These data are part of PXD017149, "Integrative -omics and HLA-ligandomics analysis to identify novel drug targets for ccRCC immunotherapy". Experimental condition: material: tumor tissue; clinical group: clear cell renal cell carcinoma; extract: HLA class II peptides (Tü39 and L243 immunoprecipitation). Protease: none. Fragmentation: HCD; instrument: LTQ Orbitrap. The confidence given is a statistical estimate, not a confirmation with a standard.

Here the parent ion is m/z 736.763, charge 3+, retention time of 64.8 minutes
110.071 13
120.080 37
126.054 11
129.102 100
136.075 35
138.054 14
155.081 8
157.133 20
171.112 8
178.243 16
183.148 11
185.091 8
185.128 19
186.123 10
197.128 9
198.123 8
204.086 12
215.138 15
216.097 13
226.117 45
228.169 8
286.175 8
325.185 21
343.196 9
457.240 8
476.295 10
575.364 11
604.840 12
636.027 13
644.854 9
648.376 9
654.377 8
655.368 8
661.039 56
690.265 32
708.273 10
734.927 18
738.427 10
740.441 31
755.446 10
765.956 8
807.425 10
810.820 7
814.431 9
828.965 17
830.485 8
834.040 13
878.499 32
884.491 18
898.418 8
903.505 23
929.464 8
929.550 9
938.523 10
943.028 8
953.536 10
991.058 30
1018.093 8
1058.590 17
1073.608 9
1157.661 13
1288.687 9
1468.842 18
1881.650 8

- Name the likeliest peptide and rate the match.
  KVPQVSTPTLVEVSRNLGKVG
Posterior probability: 0.99

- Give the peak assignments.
  b2 = 228.169, y3-17 = 286.175, internal VPQ = 325.185, y4-17 = 343.196, y19^3 = 661.039, y14^2 = 734.927, y16^2 = 828.965, y8 = 830.485, y17^2 = 878.499, y9 = 929.550, b9 = 938.523, b18^2 = 953.536, y19^2 = 991.058, y10 = 1058.590, y11 = 1157.661, y14 = 1468.842